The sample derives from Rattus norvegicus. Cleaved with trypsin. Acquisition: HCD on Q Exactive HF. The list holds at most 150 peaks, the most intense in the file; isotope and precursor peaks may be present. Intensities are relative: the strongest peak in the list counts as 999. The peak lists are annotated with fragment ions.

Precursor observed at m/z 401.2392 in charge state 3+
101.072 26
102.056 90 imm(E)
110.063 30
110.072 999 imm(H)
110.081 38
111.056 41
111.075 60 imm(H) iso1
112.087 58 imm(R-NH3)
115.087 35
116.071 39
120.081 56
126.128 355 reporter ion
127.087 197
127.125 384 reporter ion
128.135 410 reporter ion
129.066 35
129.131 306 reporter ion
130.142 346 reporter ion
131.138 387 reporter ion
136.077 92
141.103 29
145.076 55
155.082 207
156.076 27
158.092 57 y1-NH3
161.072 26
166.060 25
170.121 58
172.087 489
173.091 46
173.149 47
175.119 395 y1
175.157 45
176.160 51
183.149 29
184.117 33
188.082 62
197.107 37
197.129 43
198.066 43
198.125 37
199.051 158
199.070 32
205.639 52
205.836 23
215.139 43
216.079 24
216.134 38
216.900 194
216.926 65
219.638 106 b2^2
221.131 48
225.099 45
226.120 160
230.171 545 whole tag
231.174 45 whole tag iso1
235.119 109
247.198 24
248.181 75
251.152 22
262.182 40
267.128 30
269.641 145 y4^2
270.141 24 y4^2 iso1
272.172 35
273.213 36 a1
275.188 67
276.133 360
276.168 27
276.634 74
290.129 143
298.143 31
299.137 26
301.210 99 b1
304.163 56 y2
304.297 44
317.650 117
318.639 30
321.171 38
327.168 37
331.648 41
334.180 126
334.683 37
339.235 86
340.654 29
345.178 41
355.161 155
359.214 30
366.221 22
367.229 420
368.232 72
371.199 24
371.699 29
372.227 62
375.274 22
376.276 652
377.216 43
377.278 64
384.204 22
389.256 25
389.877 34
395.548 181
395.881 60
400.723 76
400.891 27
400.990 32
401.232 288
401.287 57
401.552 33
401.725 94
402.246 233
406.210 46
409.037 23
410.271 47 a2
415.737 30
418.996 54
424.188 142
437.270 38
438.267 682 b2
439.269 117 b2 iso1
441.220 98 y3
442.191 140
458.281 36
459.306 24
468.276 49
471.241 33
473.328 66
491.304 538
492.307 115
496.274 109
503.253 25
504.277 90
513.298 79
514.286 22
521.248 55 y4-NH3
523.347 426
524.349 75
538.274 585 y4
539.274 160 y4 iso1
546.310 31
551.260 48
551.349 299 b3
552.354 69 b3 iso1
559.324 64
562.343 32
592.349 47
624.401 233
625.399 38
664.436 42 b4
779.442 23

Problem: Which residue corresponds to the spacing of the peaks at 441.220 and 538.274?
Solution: Observed difference: 97.054. Matching residue: proline (P). Residue mass: 97.053.

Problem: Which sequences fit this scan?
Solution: [TMT6plex]-AHLIPHER
Chance of being right: 99%
Could also be: -

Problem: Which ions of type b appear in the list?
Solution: b1, b2, b3 and b4.

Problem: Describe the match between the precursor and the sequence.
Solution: theoretical_mz=401.2383; error=+2.3 ppm.

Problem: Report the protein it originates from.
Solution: Zinc finger protein 655 (Zfp655, A0A8I5ZQZ7), residues 579 to 586.